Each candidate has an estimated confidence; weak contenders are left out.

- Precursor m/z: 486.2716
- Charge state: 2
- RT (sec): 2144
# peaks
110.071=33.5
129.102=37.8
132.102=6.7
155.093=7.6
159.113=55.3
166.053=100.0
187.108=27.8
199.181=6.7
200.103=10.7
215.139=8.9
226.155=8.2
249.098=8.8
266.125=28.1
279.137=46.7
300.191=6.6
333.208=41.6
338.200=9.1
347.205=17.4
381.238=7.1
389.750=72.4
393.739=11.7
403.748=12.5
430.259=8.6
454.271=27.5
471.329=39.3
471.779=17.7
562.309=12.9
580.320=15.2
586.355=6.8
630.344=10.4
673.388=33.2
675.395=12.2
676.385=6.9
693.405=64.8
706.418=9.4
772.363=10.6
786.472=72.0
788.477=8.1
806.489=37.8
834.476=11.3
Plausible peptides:
  HQKSVLIM[Oxidation] (confidence 0.99)
PTMs: oxidation on M8; Matched intensity: 49%; Backbone bonds with an ion: 5 of 7; From protein: Glutamine--fructose-6-phosphate aminotransferase [isomerizing] 1 (GFPT1, Q06210); Residues: 554-561; Species: Homo sapiens; Measured neutral mass: 970.529 Da; Residues whose order the peaks leave open: K3-V5
Labelled peaks: 166.053 y1, 279.137 y2, 706.418 y6, 834.476 y7, 266.125 b2, 580.320 b5, 693.405 b6, 347.205 b6^2+, 806.489 b7, 403.748 b7^2+, 215.139 y2-CH4SO, 249.098 b2-NH3, 562.309 b5-H2O, 675.395 b6-H2O, 676.385 b6-NH3, 338.200 b6-H2O^2+, 788.477 b7-H2O, 454.271 precursor-CH4SO^2+, 110.071 imm H
Probable second peptide in the scan: SVLSDPKVK (2+, m/z 486.79): 187.108 b2, 300.191 b3, 471.329 y4, 586.355 y5, 673.388 y6, 786.472 y7

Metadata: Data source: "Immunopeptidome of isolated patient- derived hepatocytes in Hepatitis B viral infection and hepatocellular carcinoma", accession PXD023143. Sample: Homo sapiens. Recorded for this sample: extract: HLA-I bound peptides (immunoprecipitation). Digestion protocol: none (no protease). Spectra from Orbitrap Fusion Lumos, fragmentation method HCD.